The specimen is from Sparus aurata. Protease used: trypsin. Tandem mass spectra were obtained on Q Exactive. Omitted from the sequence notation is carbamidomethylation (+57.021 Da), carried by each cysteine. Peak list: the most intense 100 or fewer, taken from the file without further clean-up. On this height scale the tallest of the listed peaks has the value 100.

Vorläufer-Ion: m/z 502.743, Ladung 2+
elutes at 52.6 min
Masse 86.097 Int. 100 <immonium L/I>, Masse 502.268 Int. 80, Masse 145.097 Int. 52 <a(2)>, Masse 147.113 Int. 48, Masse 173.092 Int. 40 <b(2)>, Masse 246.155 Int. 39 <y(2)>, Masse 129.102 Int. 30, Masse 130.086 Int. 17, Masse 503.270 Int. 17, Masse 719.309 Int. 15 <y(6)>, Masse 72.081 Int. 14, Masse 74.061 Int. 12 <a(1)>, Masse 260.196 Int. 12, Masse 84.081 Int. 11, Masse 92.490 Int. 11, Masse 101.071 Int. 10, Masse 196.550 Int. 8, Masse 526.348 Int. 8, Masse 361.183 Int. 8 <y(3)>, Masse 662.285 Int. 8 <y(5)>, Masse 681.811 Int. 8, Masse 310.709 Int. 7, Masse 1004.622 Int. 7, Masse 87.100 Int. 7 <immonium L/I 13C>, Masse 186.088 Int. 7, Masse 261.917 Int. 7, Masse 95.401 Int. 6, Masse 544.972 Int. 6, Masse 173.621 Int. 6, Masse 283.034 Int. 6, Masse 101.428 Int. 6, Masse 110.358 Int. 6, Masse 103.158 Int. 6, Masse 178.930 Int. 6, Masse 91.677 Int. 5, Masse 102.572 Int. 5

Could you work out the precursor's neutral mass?
1003.471 Da, calculated as (m/z − 1.00728) × 2.

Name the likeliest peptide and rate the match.
TALGWDDAR
Est. probability: 99%

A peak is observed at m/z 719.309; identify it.
The peak at m/z 719.309 comes from y(6), that is, the last 6 residues (GWDDAR), charge 1+.

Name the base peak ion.
m/z 86.097 is identified as immonium L/I, representing the immonium ion of leucine or isoleucine.

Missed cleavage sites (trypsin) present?
Zero missed sites.

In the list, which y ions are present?
y2, y3, y5 and y6.